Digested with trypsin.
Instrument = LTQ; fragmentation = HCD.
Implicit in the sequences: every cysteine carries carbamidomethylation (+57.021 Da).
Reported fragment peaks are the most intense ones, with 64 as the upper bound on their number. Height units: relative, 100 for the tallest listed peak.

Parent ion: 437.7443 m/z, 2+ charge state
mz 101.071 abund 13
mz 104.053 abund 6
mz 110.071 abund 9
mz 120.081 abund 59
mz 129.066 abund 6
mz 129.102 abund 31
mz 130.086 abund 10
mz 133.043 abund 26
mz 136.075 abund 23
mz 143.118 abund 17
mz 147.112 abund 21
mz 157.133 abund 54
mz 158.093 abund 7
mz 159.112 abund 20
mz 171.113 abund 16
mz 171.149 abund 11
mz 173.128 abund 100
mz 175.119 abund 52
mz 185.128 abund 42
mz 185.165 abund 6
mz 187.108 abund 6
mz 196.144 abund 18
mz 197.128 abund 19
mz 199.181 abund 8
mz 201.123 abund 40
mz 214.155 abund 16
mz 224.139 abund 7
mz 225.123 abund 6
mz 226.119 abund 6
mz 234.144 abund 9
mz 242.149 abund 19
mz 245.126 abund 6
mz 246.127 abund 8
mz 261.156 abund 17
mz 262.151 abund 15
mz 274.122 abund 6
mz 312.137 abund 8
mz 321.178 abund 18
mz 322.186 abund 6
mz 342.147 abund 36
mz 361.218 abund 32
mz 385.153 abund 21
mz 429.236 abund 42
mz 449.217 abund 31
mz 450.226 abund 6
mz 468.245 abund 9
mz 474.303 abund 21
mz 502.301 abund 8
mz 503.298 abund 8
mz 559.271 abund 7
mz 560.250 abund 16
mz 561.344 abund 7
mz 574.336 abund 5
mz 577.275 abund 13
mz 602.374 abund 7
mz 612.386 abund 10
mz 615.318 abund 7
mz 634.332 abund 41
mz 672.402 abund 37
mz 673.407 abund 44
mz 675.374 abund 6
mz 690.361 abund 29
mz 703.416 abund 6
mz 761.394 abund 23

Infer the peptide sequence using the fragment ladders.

Neutral mass 873.474 Da (precursor m/z 437.7443, 2+).

y series, C-terminal end first, starting from the mass of water plus a proton (19.018):
y1 147.112: +128.094 = K
y2 261.156: +114.044 = N
y4 449.217: +188.061 = tentatively G + M, or S + T, order unknown
y5 577.275: +128.058 = Q
y6 690.361: +113.086 = L/I
y7 761.394: +71.033 = A
Subtract the last y ion from the whole peptide (MH+): 113.09 = L/I

The steps fix LALQ[188.061 Da]NK, where a mass stands for residues that they leave open. L stands for leucine or isoleucine, which have the same mass.

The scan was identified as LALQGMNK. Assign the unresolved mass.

188.061: GM, 188.062 by calculation
Total: 873.474 Da calculated, 873.474 Da from the precursor.

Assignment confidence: 99%
Annotated peaks:
147.112  y1
261.156  y2
449.217  y4
577.275  y5
690.361  y6
761.394  y7
185.128  b2
129.102  y1-H2O
130.086  y1-NH3
560.250  y5-NH3
157.133  a2
101.071  imm(Q)
104.053  imm(M)